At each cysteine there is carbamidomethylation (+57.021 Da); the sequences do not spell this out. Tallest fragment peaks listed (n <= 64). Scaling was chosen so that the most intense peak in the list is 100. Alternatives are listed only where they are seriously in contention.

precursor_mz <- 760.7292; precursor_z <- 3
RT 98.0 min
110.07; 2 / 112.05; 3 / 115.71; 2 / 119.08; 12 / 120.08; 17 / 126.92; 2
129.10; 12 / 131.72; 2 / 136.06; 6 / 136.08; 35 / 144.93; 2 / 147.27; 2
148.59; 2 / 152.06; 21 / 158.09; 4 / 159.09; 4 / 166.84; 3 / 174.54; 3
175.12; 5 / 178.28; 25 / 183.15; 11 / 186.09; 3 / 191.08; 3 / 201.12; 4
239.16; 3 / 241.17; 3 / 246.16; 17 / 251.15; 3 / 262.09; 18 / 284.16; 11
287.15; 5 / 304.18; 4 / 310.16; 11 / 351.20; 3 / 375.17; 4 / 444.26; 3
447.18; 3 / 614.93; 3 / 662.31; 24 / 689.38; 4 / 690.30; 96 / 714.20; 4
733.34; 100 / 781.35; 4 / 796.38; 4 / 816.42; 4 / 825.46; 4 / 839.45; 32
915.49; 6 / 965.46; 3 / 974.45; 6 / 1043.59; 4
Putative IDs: {"TCLIDPGFGLYKVNELVDAR": "fairly confident"}
PTMs: only the fixed ones
Elemental formula: C102H162N26O31S
Monoisotopic mass: 2279.1620 Da
Explained intensity: 25%
Bonds covered: 8 of 19
Taxon: Mus musculus
Observed mass: 2279.166 Da
Fragment matches: 136.08 immonium Y | 839.45 y15++ | 262.09 b2 | 246.16 y2 | 120.08 immonium F | 915.49 y8 | 175.12 y1 | 816.42 y7 | 1043.59 y9 | 375.17 b3 | 158.09 y1-NH3

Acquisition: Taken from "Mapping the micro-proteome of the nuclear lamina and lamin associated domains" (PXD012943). Species: Mus musculus. Cleavage enzyme: trypsin. Spectra from LTQ Orbitrap, fragmentation method HCD.